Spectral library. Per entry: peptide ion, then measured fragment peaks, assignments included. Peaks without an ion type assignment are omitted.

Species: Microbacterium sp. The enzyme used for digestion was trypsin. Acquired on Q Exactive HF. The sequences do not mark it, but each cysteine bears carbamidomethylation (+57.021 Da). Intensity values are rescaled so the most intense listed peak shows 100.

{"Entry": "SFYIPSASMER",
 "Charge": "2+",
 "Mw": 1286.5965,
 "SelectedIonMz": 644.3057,
 "peaks": [[120.081, 9, "imm. F"], [136.076, 97, "imm. Y"], [158.092, 1, "y1-NH3"], [175.119, 15, "y1"], [207.113, 36, "a2"], [235.108, 45, "b2"], [249.161, 11, "int. YI-CO"], [277.155, 1, "int. YI"], [398.171, 33, "b3"], [680.306, 6, "y6"], [759.339, 2, "y7-H2O"], [760.326, 2, "y7-NH3"], [777.357, 100, "y7"], [890.435, 10, "y8"], [1053.500, 10, "y9"]]}
Probability: 0.99

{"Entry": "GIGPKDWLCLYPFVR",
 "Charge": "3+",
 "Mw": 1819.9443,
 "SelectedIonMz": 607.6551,
 "peaks": [[133.043, 40, "imm. C(cam)"], [136.075, 53, "imm. Y"], [143.118, 46, "a2"], [171.112, 6, "b2"], [175.119, 36, "y1"], [217.134, 7, "int. PF-CO"], [245.129, 6, "int. PF"], [501.281, 10, "y4-NH3"], [518.308, 100, "y4"], [681.372, 48, "y5"], [754.385, 13, "b7"], [794.456, 32, "y6"], [867.471, 12, "b8"], [954.481, 25, "y7"], [1027.499, 9, "b9"]]}
Probability: 0.99

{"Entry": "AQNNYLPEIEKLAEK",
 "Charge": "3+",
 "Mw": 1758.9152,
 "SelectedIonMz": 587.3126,
 "peaks": [[129.102, 45, "y1-H2O"], [130.086, 27, "y1-NH3"], [136.076, 56, "imm. Y"], [147.113, 34, "y1"], [183.077, 50, "b2-NH3"], [200.103, 39, "b2"], [258.145, 7, "y2-H2O"], [286.176, 14, "y5-NH3++"], [314.171, 7, "int. LAE"], [340.187, 7, "int. LPE"], [392.156, 56, "int. NNY"], [460.278, 6, "y4"], [528.802, 6, "y9++"], [591.248, 6, "b5"], [717.415, 8, "y6"], [830.498, 14, "y7"], [959.541, 63, "y8"], [1038.594, 5, "y9-H2O"], [1056.595, 100, "y9"], [1169.676, 14, "y10"]]}
Probability: 0.99